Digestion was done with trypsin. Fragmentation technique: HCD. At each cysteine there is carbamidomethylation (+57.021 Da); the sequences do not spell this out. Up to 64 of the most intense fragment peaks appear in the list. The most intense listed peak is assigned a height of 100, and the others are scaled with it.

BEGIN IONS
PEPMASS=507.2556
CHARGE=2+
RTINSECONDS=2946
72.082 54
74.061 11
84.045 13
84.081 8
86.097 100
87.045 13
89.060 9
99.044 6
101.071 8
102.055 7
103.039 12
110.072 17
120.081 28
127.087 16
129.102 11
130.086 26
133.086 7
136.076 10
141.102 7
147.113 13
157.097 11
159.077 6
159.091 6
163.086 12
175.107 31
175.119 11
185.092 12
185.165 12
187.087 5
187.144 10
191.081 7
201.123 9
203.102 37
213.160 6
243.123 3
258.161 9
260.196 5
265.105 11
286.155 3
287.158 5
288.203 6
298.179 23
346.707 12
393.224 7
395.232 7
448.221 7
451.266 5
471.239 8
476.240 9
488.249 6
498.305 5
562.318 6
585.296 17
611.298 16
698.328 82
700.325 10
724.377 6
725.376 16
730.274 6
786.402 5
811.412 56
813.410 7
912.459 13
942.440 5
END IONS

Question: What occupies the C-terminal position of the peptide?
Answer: R, that is, arginine.

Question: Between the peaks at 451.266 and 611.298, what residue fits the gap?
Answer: The spacing of 160.032 matches cysteine (C) with carbamidomethylation, whose residue mass is 160.031.

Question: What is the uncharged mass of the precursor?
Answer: Result 1012.497 Da; calc: (m/z − 1.00728) × 2.

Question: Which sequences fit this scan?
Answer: {"TTISCYLR": "90%"}

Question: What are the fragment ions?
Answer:
74.061  a1
86.097  imm L/I
136.076  imm Y
175.107  a2
175.119  y1
185.092  b2-H2O
201.123  internal IS
203.102  b2
288.203  y2
298.179  b3-H2O
448.221  y7-NH3^2
451.266  y3
611.298  y4
698.328  y5
811.412  y6
912.459  y7

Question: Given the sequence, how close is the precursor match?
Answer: The error is -4.5 ppm relative to the theoretical m/z of 507.2579.

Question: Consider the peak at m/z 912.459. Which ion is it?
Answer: The peak at m/z 912.459 is y7: the last 7 residues (TISCYLR), charge 1+.

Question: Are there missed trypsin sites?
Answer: Zero.